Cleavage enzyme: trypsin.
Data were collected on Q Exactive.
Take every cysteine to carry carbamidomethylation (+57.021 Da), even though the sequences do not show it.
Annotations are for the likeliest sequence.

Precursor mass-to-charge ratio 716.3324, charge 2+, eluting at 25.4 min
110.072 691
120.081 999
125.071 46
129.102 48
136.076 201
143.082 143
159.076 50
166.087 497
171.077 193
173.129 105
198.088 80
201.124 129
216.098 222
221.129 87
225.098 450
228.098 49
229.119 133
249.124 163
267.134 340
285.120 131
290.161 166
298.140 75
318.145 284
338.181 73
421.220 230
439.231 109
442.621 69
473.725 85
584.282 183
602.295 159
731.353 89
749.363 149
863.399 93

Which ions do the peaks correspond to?
y1 +F (166.087); y2 +T (267.134); b2 +HS (225.098); b3 +L (338.181); b4 +T (439.231); b5 +Y (602.295); b6 +F (749.363); b7 +N (863.399); y2-H2O (249.124); b4-H2O (421.220); b5-H2O (584.282); b6-H2O (731.353); b8-H2O++ (473.725); int. TG (159.076); int. SL-CO (173.129); int. NT-H2O (198.088); int. SL (201.124); int. NT (216.098); immonium H (110.072); immonium F (120.081); immonium Y (136.076)

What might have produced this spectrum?
HSLTYFNTGGSTF [firm, 99%]

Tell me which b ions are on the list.
b2, b3, b4, b5, b6 and b7.

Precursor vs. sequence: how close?
A theoretical m/z of 716.3306 puts the error at +2.5 ppm.